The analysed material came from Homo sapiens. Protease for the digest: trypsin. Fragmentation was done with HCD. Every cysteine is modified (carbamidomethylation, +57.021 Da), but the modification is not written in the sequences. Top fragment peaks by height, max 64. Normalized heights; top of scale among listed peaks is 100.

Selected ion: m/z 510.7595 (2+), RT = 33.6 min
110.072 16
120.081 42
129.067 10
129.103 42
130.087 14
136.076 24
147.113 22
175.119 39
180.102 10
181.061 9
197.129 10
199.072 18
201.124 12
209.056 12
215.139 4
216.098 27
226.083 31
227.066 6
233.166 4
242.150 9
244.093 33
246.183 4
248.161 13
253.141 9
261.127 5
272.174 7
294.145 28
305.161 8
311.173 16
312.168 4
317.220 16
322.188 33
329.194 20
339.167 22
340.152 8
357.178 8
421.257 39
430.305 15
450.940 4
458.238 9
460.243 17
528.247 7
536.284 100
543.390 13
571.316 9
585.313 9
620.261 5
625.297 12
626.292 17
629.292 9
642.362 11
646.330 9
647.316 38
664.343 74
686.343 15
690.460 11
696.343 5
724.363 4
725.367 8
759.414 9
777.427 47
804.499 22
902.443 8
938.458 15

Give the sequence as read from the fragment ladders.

The 2+ precursor at m/z 510.7595 corresponds to a neutral mass of 1019.504 Da.

With water plus a proton (19.018) as the starting point, the y ladder from the C-terminus reads:
y1 175.119: +156.101 = R
y2 322.188: +147.069 = F
y3 421.257: +99.069 = V
y4 536.284: +115.027 = D
y5 664.343: +128.059 = Q
y6 777.427: +113.084 = L/I
From the final y ion to the full peptide (MH+): 243.08 = possibly D + Q, or E + N, or G + W (order not shown)

In the b series, reading runs from the N-terminus and begins at a proton (1.007):
b2 244.093: +243.086 = possibly D + Q, or E + N, or G + W (order not shown)
b3 357.178: +113.085 = L/I

That gives {243.086}LQDVFR; these steps do not settle the rest. Read L as L or I.

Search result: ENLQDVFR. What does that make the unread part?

243.086 = EN (calculated 243.086)
The whole peptide comes to 1019.504 Da, against 1019.504 measured.

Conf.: 0.99
Peak assignments:
| m/z | ion |
|---|---|
| 120.08 | F immonium |
| 175.12 | y1 |
| 216.10 | a2 |
| 226.08 | b2-H2O |
| 227.07 | b2-NH3 |
| 242.15 | internal LQ |
| 244.09 | b2 |
| 305.16 | y2-NH3 |
| 322.19 | y2 |
| 339.17 | b3-H2O |
| 340.15 | b3-NH3 |
| 357.18 | b3 |
| 421.26 | y3 |
| 536.28 | y4 |
| 646.33 | y5-H2O |
| 647.32 | y5-NH3 |
| 664.34 | y5 |
| 759.41 | y6-H2O |
| 777.43 | y6 |